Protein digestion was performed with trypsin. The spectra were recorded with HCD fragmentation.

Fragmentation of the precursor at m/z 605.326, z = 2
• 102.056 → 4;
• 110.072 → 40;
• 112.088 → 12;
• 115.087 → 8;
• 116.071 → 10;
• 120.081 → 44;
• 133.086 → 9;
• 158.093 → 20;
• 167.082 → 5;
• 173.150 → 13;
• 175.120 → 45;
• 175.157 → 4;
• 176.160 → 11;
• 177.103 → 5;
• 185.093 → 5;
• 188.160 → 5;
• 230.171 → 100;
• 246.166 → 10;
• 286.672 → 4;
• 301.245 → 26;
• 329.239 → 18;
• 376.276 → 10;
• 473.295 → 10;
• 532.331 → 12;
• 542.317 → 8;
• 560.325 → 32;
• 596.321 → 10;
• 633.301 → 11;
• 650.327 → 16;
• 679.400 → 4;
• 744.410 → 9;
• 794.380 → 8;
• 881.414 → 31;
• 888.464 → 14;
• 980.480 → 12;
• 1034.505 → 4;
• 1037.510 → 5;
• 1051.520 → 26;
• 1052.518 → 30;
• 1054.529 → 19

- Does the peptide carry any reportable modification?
  Yes - a TMT 6/10/11-plex tag on the N-terminus.

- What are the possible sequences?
  [TMT6plex]-VSGSPSSGFR (prob. 0.99)

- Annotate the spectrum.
  112.09: R-NH3 immonium, 120.08: F immonium, 158.09: y1-NH3, 167.08: internal SP-H2O, 175.12: y1, 185.09: internal SP, 230.17: intact tag, 301.25: a1, 329.24: b1, 473.30: b3, 532.33: a4, 542.32: b4-H2O, 560.33: b4, 596.32: prec-H2O++, 633.30: y6-NH3, 650.33: y6, 744.41: b6, 794.38: y8, 881.41: y9, 888.46: b8

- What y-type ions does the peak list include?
  y1, y6, y8 and y9.

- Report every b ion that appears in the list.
  b1, b3, b4, b6 and b8.

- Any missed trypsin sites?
  Missed cleavages: none.

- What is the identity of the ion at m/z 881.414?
  The m/z 881.414 peak is y9, meaning the last 9 residues (SGSPSSGFR), charge 1+.